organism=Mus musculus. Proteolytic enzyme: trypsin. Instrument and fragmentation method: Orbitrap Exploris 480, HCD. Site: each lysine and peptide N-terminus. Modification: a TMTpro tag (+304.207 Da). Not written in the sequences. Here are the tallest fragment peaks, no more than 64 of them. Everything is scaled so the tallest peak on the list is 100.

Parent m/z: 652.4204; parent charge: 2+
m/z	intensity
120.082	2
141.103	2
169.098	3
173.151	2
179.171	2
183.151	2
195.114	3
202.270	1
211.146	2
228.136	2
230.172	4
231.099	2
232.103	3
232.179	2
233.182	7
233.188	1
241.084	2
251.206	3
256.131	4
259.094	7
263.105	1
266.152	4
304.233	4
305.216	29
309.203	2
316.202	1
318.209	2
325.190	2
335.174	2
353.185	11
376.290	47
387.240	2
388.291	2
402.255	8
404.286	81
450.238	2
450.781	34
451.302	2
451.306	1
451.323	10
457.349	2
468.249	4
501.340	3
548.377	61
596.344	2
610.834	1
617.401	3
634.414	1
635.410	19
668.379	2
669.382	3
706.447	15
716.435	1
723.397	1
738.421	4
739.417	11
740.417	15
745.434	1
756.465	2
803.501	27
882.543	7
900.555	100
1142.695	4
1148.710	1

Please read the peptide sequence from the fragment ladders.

The precursor ion (m/z 652.4204, charge 2+) has a neutral mass of 1302.826 Da.

From the C-terminus, the y series, with water plus one proton (19.018) as its origin:
y1 451.323: +432.305 = K(+304.21)
y2 548.377: +97.054 = P
y3 635.410: +87.033 = S
y4 706.447: +71.037 = A
y5 803.501: +97.054 = P
y6 900.555: +97.054 = P
From the last y ion to the whole peptide (MH+): 403.28 = V with the terminal +304.21

b-ion ladder, read starting at the N-terminus, from a single proton (1.007):
b1 404.286: +403.279 = V with the terminal +304.21
b2 501.340: +97.054 = P
b(n) 756.465: +255.125 = a gap that this step does not resolve
From the final b ion to the whole peptide (MH+ minus water): 529.36 = a gap that fits K(+304.21) + P (order open)

The matched peptide reads VPPASPK and has a calculated mass of 1302.816 Da.

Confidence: very high, 98%
Fragment ions: 141.103 internal-PA-CO, 169.098 internal-PA, 195.114 internal-PP, 256.131 internal-PAS, 266.152 internal-PPA, 305.216 intact tag, 353.185 internal-PPAS, 376.290 a1, 402.255 y5++, 404.286 b1, 450.238 internal-PPASP, 450.781 y6++, 451.323 y1, 501.340 b2, 548.377 y2, 617.401 y3-H2O, 635.410 y3, 706.447 y4, 756.465 b5, 803.501 y5, 882.543 y6-H2O, 900.555 y6